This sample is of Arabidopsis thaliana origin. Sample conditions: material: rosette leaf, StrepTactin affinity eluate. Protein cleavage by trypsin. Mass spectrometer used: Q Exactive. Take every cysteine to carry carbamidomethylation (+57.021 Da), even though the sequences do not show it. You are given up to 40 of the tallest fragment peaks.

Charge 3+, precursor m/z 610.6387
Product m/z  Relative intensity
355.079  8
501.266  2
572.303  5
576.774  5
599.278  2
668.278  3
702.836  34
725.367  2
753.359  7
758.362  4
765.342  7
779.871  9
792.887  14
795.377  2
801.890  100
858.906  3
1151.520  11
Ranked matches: {"LNPTPRPTTSPCFEGR": "probable"}
Mods: only the fixed ones
Molecular formula: C78H124N24O25S
Error: +2.9 ppm
Explained intensity: 82%
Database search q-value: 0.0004
Measured neutral mass: 1828.894 Da
Order not fixed by the main ion series: P5-R6, P7-S10, C12-R16
Fragment annotation:
668.28: y5
702.84: y12(2+)
753.36: y13(2+)
765.34: y6
792.89: y14-H2O(2+)
801.89: y14(2+)
858.91: y15(2+)
1151.52: y10